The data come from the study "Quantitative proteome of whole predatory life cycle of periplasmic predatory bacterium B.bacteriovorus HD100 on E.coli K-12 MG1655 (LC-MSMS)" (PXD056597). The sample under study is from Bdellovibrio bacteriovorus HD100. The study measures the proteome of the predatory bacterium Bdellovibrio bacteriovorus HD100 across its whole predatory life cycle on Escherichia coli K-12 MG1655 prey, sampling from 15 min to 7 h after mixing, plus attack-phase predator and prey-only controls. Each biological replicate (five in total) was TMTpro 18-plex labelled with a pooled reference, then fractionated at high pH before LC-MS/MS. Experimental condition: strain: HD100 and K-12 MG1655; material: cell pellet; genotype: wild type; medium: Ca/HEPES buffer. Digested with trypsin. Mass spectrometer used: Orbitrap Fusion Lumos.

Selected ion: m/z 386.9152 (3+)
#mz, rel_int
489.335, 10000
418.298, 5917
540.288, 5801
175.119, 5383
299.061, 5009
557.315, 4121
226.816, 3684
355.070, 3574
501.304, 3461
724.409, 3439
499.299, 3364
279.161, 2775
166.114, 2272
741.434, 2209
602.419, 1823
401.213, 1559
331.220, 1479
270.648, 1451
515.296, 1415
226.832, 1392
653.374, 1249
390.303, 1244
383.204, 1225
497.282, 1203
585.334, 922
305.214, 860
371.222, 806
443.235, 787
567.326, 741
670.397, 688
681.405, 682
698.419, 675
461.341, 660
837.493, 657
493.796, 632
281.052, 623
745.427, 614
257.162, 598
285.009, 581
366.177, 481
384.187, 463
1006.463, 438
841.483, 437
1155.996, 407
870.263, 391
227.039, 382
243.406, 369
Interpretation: [TMTpro]-LALPERR
Conf.: 0.95
Modifications: a TMTpro tag on the N-terminus
Elemental formula: C45[13C]7H92N14[15N]2O13
Mass error: +2.8 ppm
Explained intensity: 61%
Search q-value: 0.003
Source protein: ABC-type nitrate transporter, ATP-binding protein (nrtC, Q6MLI7)
Position in protein: 237-243
Organism: Bdellovibrio bacteriovorus
Fragment ions: 166.114 = y2++, 175.119 = y1+, 270.648 = y4-NH3++, 279.161 = y4++, 305.214 = whole tag, 331.220 = y2+, 371.222 = y6++, 383.204 = internal-PER, 390.303 = a1+, 418.298 = b1+, 443.235 = y3-NH3+, 461.341 = a2+, 489.335 = b2+, 540.288 = y4-NH3+, 557.315 = y4+, 602.419 = b3+, 653.374 = y5-NH3+, 670.397 = y5+, 724.409 = y6-NH3+, 741.434 = y6+